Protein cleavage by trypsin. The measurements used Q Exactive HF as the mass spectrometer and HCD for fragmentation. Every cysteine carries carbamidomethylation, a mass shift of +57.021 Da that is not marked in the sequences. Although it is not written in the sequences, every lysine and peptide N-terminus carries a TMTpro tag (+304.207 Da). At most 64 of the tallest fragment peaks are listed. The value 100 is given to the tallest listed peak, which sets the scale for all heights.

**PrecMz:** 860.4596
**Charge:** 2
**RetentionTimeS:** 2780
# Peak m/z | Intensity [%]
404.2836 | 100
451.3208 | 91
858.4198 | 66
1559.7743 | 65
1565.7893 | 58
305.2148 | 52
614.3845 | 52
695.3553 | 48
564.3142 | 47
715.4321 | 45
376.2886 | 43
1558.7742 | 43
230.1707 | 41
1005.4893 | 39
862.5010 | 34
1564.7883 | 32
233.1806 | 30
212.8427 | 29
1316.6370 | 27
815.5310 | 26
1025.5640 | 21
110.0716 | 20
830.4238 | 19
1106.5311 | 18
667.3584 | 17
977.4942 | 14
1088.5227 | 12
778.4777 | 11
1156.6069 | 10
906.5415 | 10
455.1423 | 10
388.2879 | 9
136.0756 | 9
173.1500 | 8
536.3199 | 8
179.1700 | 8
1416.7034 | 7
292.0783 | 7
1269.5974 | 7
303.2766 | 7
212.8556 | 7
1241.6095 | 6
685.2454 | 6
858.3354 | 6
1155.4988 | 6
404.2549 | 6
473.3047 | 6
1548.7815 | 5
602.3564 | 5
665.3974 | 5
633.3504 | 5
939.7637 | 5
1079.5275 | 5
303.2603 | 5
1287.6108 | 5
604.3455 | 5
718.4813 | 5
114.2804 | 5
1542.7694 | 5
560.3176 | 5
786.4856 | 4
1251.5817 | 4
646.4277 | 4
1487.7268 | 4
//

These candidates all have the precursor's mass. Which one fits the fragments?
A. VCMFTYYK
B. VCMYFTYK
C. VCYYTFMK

B, namely VCMYFTYK.

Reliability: secure
Peak assignments: 404.2836: b1 | 451.3208: y1 | 858.4198: b4 | 305.2148: intact tag | 614.3845: y2 | 695.3553: b3 | 564.3142: b2 | 715.4321: y3 | 376.2886: a1 | 1005.4893: b5 | 862.5010: y4 | 1316.6370: y7 | 1025.5640: y5 | 830.4238: a4 | 1106.5311: b6 | 667.3584: a3 | 977.4942: a5 | 1088.5227: b6-H2O | 1156.6069: y6 | 455.1423: internal CMY | 136.0756: immonium Y | 536.3199: a2 | 292.0783: internal CM | 1269.5974: b7 | 1241.6095: a7 | 1251.5817: b7-H2O
Likely interfering peptide: FNVIQPGPIK (2+, m/z 861.04): 665.3974: b3 | 718.4813: y4 | 778.4777: b4 | 815.5310: y5 | 906.5415: b5